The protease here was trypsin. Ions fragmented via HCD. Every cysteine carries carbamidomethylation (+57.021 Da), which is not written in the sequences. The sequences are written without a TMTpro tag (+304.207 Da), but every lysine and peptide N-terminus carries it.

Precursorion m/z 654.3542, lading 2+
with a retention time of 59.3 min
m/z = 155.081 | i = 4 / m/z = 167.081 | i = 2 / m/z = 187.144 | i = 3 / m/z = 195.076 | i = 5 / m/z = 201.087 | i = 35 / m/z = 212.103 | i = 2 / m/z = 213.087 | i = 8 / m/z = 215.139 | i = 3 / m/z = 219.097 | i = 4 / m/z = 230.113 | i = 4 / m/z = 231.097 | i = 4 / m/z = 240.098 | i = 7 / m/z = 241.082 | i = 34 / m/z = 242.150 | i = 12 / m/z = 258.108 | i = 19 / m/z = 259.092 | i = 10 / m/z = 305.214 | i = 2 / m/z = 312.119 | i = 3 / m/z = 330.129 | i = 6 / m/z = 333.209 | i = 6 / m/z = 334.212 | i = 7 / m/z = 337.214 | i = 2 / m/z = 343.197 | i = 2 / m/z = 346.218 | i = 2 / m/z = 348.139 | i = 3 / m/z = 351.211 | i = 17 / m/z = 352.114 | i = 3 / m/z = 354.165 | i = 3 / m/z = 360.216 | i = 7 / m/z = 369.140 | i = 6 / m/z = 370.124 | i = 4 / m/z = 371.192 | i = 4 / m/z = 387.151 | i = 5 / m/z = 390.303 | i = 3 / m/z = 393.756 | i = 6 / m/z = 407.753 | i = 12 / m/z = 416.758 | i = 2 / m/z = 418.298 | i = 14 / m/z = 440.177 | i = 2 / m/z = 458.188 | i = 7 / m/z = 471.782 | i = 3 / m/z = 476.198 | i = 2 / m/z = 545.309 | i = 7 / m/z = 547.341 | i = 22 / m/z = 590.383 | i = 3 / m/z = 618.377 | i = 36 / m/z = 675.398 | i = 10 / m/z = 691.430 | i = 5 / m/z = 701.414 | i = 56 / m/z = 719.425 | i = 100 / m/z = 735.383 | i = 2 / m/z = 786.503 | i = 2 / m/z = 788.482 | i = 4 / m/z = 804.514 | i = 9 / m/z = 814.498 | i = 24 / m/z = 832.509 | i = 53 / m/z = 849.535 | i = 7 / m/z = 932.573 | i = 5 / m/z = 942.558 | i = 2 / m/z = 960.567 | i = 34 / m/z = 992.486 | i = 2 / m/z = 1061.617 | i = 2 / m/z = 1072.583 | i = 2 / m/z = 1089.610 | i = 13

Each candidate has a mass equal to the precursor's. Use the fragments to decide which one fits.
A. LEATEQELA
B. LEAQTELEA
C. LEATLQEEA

C

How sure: 0.99
Ion assignments: 219.097 y2; 348.139 y3; 476.198 y4; 418.298 b1; 547.341 b2; 618.377 b3; 719.425 b4; 832.509 b5; 960.567 b6; 1089.610 b7; 201.087 y2-H2O; 330.129 y3-H2O; 458.188 y4-H2O; 701.414 b4-H2O; 814.498 b5-H2O; 942.558 b6-H2O; 1072.583 b7-NH3; 390.303 a1; 590.383 a3; 691.430 a4; 804.514 a5; 932.573 a6; 1061.617 a7; 187.144 TL-CO internal; 215.139 TL internal; 230.113 QE-CO internal; 231.097 EE-CO internal; 240.098 QE-H2O internal; 241.082 EE-H2O internal; 242.150 LQ internal; 258.108 QE internal; 259.092 EE internal; 343.197 TLQ internal; 369.140 QEE-H2O internal; 371.192 LQE internal; 387.151 QEE internal; 305.214 whole tag